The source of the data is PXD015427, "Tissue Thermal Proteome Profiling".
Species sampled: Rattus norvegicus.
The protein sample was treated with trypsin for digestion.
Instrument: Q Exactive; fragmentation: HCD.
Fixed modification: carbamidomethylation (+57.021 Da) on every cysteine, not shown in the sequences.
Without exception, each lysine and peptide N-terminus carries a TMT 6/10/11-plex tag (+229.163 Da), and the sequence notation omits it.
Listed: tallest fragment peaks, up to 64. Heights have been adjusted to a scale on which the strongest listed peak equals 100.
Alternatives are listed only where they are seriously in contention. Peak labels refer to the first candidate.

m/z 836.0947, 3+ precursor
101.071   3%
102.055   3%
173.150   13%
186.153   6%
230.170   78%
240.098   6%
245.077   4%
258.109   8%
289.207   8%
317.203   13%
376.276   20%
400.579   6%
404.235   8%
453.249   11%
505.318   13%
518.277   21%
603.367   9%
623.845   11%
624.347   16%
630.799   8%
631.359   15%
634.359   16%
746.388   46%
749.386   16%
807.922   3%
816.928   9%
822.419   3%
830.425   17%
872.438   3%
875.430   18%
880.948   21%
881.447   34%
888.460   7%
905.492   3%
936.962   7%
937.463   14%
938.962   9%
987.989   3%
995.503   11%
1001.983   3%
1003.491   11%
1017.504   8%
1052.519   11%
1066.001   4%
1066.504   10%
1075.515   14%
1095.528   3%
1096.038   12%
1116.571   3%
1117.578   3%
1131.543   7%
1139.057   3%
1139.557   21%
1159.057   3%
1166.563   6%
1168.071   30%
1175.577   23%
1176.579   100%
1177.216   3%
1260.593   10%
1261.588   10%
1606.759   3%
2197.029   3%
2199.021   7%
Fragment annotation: immonium Q (101.071); immonium E (102.055); whole tag (230.170); a1 (289.207); b1 (317.203); y1 (376.276); b2 (404.235); y5^2+ (453.249); y2 (505.318); b3 (518.277); a4 (603.367); y8^2+ (623.845); y8^2+ M+1 (624.347); b4 (631.359); y3 (634.359); b5 (746.388); y4 (749.386); y11-NH3^2+ (807.922); parent-NH3^3+ (830.425); y12-NH3^2+ (872.438); b6 (875.430); y12^2+ (880.948); y12^2+ M+1 (881.447); y5-NH3 (888.460); y5 (905.492); b14^2+ (936.962); b14^2+ M+1 (937.463); b7 (1003.491); y6-NH3 (1017.504); b16^2+ (1066.001); y16^2+ (1095.528); y7-NH3 (1116.571); y7-NH3 M+1 (1117.578); b8 (1131.543); b9 (1260.593); b9 M+1 (1261.588)
Shortlist:
1) SSNLDEQQELVERDEEK | almost certain
Modified residues: only the fixed ones
Molecular formula: C98[13C]8H174N26[15N]2O41
Mass error: +0.9 ppm
Share of listed intensity explained: 59%
Bonds covered: 14 of 16
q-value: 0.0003
Neutral mass: 2505.262 Da